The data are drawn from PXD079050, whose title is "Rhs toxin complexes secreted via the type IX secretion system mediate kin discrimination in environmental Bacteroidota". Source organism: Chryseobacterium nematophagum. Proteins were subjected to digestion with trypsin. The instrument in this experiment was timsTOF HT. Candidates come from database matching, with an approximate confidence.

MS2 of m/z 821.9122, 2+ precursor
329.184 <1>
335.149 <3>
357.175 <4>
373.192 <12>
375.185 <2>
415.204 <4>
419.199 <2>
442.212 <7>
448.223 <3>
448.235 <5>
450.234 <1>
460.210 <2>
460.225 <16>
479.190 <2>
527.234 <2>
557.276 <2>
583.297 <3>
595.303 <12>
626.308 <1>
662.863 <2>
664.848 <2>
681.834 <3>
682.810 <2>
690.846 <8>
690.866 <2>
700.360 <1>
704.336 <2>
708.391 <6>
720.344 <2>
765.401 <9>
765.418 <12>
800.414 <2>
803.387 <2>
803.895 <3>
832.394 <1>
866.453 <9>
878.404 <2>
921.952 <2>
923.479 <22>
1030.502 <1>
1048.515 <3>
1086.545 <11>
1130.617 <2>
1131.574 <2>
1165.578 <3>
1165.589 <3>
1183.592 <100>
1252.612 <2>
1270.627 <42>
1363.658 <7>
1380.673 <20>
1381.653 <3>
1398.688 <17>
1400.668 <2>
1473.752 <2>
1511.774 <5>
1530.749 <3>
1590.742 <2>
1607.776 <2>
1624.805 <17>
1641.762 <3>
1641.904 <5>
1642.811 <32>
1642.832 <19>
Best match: MLQSPYGTGIFLC(cam)R
ID confidence: 99%
Other contenders: none in contention
Modifications: carbamidomethylation on C13 | Precursor mass error: +5.6 ppm | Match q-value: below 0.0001 | Precursor neutral mass: 1641.810 Da
Identified fragments:
- y10, 1183.592
- y11, 1270.627
- p, 1642.811
- y8, 923.479
- y12-18, 1380.673
- y12, 1398.688
- b4, 460.225
- y4, 595.303
- b3, 373.192
- y9, 1086.545
- y7, 866.453
- y6, 765.401
- y12-18^2, 690.846
- b4-18, 442.212
- y5, 708.391
- y3, 448.235
- y13, 1511.774
- b10, 1048.515
- y10-18, 1165.578
- y2, 335.149
- y12-17, 1381.653
- y10-18^2, 583.297
- b6, 720.344
- y11-18, 1252.612
- b8, 878.404
- b5, 557.276
- int. LQS, 329.184
- b10-18, 1030.502